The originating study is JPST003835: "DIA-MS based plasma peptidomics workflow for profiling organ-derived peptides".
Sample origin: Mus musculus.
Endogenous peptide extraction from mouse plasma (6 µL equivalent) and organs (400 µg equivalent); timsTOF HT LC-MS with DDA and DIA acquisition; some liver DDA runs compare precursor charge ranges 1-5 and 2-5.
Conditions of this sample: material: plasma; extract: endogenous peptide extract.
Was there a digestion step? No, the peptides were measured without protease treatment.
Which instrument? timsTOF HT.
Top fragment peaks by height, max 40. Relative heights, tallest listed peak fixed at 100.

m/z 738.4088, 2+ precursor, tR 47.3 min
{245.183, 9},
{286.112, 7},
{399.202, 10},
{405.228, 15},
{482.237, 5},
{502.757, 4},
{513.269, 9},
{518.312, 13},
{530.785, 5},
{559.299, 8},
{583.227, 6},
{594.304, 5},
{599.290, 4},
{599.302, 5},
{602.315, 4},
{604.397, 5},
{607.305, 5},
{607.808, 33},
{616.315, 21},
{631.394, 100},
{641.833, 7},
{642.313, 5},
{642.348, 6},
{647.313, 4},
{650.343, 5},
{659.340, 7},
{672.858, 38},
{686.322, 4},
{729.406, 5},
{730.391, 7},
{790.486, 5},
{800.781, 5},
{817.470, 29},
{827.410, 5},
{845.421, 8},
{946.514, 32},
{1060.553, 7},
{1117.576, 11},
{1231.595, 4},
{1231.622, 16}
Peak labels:
245.183	y2
659.340	y6
845.421	y7
405.228	b3
518.312	b4
631.394	b5
817.470	b6
946.514	b7
1060.553	b8
530.785	b8^2
1117.576	b9
559.299	b9^2
1231.622	b10
616.315	b10^2
672.858	b11^2
513.269	y5-NH3
642.313	y6-NH3
827.410	y7-H2O
607.305	b10-H2O^2
607.808	b10-NH3^2
729.406	parent-H2O^2
399.202	int. NGNL
Peptide call: TFRLLWENGNLL
Chance of being right: 99%
Modified residues: none
Formula: C69H106N18O18
Theoretical neutral mass: 1474.7932 Da
Share of listed intensity explained: 81%
Species: Mus musculus
Order not fixed by the main ion series: T1-R3